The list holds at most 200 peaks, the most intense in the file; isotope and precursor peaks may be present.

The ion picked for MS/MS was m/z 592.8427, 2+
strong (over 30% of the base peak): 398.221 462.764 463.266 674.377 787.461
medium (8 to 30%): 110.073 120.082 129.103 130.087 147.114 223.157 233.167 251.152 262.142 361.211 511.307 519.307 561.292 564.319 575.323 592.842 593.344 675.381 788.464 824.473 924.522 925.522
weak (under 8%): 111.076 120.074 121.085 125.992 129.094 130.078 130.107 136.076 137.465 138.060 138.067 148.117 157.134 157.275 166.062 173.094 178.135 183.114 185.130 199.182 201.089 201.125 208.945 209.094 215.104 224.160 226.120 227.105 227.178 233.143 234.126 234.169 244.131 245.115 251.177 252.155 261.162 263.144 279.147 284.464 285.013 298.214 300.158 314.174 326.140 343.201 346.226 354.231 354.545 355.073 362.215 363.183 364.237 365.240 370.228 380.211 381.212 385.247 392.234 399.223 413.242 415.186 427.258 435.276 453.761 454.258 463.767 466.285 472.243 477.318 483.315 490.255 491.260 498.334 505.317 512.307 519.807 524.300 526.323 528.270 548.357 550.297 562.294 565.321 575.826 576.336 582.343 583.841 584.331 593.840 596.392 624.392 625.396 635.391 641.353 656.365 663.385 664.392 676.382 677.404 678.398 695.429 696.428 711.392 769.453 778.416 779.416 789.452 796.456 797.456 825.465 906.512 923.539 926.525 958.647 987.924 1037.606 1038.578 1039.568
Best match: FLHLLAEVDK (0.99)
PTMs: none; Molecular formula: C56H89N13O15; Mass error: +9.1 ppm; Intensity explained: 88%; Source protein: Receptor-type tyrosine-protein phosphatase U (PTPRU, Q92729); Residues: 1357-1366; Protein's organism: Homo sapiens; Precursor neutral mass: 1183.671 Da; Order not shown by the fragments: none
Peak labels:
m/z 110.07: immonium H
m/z 111.08: immonium H M+1
m/z 120.08: immonium F
m/z 121.09: immonium F M+1
m/z 129.10: y1-18
m/z 130.09: y1-17
m/z 130.11: y1-18 M+1
m/z 147.11: y1
m/z 148.12: y1 M+1
m/z 157.13: int LA-28
m/z 173.09: int AE-28
m/z 185.13: int LA
m/z 199.18: int LL-28
m/z 201.09: int AE
m/z 215.10: int VD
m/z 223.16: int LH-28
m/z 224.16: int LH-28 M+1
m/z 227.18: int LL
m/z 233.17: a2
m/z 234.17: a2 M+1
m/z 244.13: y2-18
m/z 245.12: y2-17
m/z 251.15: int LH
m/z 252.16: int LH M+1
m/z 261.16: b2
m/z 262.14: y2
m/z 263.14: y2 M+1
m/z 298.21: int LLA
m/z 300.16: int AEV
m/z 314.17: int LAE
m/z 343.20: y3-18
m/z 361.21: y3
m/z 362.22: y3 M+1
m/z 364.24: int LHL
m/z 365.24: int LHL M+1
m/z 370.23: a3
m/z 380.21: b3-18
m/z 381.21: b3-18 M+1
m/z 398.22: b3
m/z 399.22: b3 M+1
m/z 413.24: int LAEV
m/z 415.19: int AEVD
m/z 427.26: int LLAE
m/z 435.28: int HLLA
m/z 453.76: y8-18^2
m/z 454.26: y8-18^2 M+1
m/z 462.76: y8^2
m/z 463.27: y8^2 M+1
m/z 463.77: y8^2 M+2
m/z 472.24: y4-18
m/z 483.32: a4
m/z 490.26: y4
m/z 491.26: y4 M+1
m/z 511.31: b4
m/z 512.31: b4 M+1
m/z 519.31: y9^2
m/z 519.81: y9^2 M+1
m/z 561.29: y5
m/z 562.29: y5 M+1
m/z 583.84: parent-18^2
m/z 584.33: parent-17^2
m/z 592.84: parent^2
m/z 593.34: parent^2 M+1
m/z 593.84: parent^2 M+2
m/z 596.39: a5
m/z 624.39: b5
m/z 625.40: b5 M+1
m/z 656.37: y6-18
m/z 674.38: y6
m/z 675.38: y6 M+1
m/z 676.38: y6 M+2
m/z 695.43: b6
m/z 696.43: b6 M+1
m/z 769.45: y7-18
m/z 787.46: y7
m/z 788.46: y7 M+1
m/z 824.47: b7
m/z 906.51: y8-18
m/z 923.54: b8
m/z 924.52: y8
m/z 925.52: y8 M+1
m/z 926.53: y8 M+2
m/z 1037.61: y9
m/z 1038.58: b9

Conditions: Material from Homo sapiens was analysed. Fragmentation used: HCD.